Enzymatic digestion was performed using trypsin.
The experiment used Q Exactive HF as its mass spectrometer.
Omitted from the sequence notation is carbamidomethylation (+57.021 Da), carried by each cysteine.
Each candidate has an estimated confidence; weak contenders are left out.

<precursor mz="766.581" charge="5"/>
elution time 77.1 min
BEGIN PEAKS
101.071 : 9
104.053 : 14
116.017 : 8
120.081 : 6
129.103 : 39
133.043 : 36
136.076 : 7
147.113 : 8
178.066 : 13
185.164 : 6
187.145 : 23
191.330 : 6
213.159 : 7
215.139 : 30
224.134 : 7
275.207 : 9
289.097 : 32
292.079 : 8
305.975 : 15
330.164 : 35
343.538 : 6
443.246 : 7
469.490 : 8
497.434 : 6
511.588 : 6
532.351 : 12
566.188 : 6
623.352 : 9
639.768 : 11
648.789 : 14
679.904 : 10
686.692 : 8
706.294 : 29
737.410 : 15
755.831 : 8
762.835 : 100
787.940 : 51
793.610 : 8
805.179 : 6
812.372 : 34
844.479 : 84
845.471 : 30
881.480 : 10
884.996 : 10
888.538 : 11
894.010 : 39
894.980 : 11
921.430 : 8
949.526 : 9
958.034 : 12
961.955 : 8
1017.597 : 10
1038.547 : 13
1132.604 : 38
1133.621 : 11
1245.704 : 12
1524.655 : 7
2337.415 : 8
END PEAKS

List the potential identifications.
ITNDCPEHLESIDVMCQVLTDLIDEEVKSGIKK (confidence 0.99)

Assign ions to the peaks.
147.113	y1 +K
275.207	y2 +K
532.351	y5 +SGI
888.538	y8 +EVK
1017.597	y9 +E
1132.604	y10 +D
1245.704	y11 +I
623.352	y11^2
679.904	y12^2 +L
737.410	y13^2 +D
787.940	y14^2 +T
844.479	y15^2 +L
894.010	y16^2 +V
958.034	y17^2 +Q
215.139	b2 +IT
648.789	b11^2
1524.655	b13 +ID
762.835	b13^2
812.372	b14^2 +V
129.103	y1-H2O
884.996	y16-H2O^2
949.526	y17-NH3^2
639.768	b11-H2O^2
187.145	a2
185.164	internal VL-CO
213.159	internal VL
289.097	internal CQ
292.079	internal MC
330.164	internal LES
443.246	internal LESI
101.071	imm(Q)
104.053	imm(M)
133.043	imm(C(cam))

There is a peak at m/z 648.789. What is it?
m/z 648.789 = b11^2; the first 11 residues (ITNDCPEHLES), charge 2+.

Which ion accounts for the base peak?
Identity of m/z 762.835: b13^2 - the first 13 residues (ITNDCPEHLESID), charge 2+.

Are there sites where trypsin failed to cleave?
2 skipped, after K28 and K32.

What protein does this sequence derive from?
Lysophospholipase-like protein 1 (LYPLAL1, Q5VWZ2), residues 83 to 115.